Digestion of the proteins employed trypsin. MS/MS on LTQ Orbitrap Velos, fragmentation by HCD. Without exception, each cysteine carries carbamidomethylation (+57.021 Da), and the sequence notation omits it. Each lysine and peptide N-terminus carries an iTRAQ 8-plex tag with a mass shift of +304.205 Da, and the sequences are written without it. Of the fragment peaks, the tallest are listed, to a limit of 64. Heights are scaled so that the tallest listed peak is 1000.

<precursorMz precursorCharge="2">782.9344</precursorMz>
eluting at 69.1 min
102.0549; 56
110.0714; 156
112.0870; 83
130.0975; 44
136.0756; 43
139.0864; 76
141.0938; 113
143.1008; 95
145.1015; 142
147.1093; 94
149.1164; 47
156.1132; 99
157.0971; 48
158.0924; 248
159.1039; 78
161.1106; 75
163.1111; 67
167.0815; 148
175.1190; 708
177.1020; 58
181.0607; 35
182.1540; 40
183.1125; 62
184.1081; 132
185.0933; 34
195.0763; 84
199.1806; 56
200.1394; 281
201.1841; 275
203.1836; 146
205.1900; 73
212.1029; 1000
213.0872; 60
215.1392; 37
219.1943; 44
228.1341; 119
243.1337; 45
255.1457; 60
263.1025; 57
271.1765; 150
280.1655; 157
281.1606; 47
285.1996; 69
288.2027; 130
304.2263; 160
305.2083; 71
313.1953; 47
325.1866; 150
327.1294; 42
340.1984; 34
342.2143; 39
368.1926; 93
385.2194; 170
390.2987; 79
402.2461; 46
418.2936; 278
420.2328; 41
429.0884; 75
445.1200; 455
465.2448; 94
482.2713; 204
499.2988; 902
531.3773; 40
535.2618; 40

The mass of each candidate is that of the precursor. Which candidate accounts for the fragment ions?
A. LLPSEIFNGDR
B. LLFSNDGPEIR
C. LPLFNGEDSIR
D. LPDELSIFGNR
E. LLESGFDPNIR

LLESGFDPNIR, labeled E. Count the b and y ions that match: 3 for A, 4 for B, 3 for C, 2 for D and 6 for E.

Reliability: secure, 99%
Annotation: E immonium = 102.0549; R-NH3 immonium = 112.0870; y1-NH3 = 158.0924; y1 = 175.1190; y2-NH3 = 271.1765; y2 = 288.2027; intact tag = 305.2083; internal PNI = 325.1866; internal DPN = 327.1294; y3-NH3 = 385.2194; a1 = 390.2987; y3 = 402.2461; b1 = 418.2936; y4-NH3 = 482.2713; y4 = 499.2988; b2 = 531.3773